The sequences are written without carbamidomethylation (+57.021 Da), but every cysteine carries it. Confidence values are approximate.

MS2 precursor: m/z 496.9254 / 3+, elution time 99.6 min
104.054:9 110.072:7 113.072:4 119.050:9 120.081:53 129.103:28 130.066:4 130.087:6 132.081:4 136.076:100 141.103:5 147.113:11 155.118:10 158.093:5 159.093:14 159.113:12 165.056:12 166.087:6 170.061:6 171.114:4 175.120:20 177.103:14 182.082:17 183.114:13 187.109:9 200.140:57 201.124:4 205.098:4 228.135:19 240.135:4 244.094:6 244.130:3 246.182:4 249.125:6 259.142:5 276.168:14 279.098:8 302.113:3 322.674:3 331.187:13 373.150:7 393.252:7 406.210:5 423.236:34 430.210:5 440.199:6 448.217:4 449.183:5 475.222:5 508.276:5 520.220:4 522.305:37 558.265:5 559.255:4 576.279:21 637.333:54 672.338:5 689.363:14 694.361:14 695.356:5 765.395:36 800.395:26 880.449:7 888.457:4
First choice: GFKDQIYDVFTR
ID confidence: confident
Monoisotopic mass: 1487.7409 Da
Explained intensity: 54%
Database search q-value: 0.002
Protein match: RNA helicase (NEMVEDRAFT_v1g236625, A7RTJ5)
Location: 197-208
Measured neutral mass: 1487.754 Da
Explained peaks:
104.054 9 n/a
110.072 7 n/a
113.072 4 n/a
119.050 9 n/a
120.081 53 imm. F
129.103 28 n/a
130.066 4 n/a
130.087 6 n/a
132.081 4 n/a
136.076 100 imm. Y
141.103 5 n/a
147.113 11 n/a
155.118 10 n/a
158.093 5 y1-17
159.093 14 n/a
159.113 12 n/a
165.056 12 n/a
166.087 6 n/a
170.061 6 n/a
171.114 4 n/a
175.120 20 y1
177.103 14 a2
182.082 17 n/a
183.114 13 n/a
187.109 9 n/a
200.140 57 n/a
201.124 4 n/a
205.098 4 b2
228.135 19 n/a
240.135 4 n/a
244.094 6 internal DQ
244.130 3 internal KD
246.182 4 n/a
249.125 6 internal FT
259.142 5 y2-17
276.168 14 y2
279.098 8 internal YD
302.113 3 n/a
322.674 3 n/a
331.187 13 n/a
373.150 7 n/a
393.252 7 n/a
406.210 5 y3-17
423.236 34 y3
430.210 5 b4-18
440.199 6 n/a
448.217 4 b4
449.183 5 n/a
475.222 5 b8-18(2+)
508.276 5 n/a
520.220 4 n/a
522.305 37 y4
558.265 5 b5-18
559.255 4 b5-17
576.279 21 b5
637.333 54 y5
672.338 5 b6-17
689.363 14 b6
694.361 14 n/a
695.356 5 n/a
765.395 36 n/a
800.395 26 y6
880.449 7 n/a
888.457 4 n/a
Probably mixed in: NLAWDFVK/2 at m/z 496.77, with 147.11 -> y1, 228.14 -> b2, 246.18 -> y2, 393.25 -> y3, 508.28 -> y4, 694.36 -> y5, 765.40 -> y6

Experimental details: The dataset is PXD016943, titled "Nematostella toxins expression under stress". The biological source of the sample is Nematostella vectensis. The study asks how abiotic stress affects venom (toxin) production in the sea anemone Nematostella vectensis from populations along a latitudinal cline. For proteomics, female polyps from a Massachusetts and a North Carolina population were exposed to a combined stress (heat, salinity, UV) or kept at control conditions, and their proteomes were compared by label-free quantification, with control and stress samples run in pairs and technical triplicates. The sample: material: whole polyps (3 females pooled); strain: North Carolina population; treatment: control (20 °C, normal conditions). The digestion used trypsin. Acquired on Q Exactive with HCD.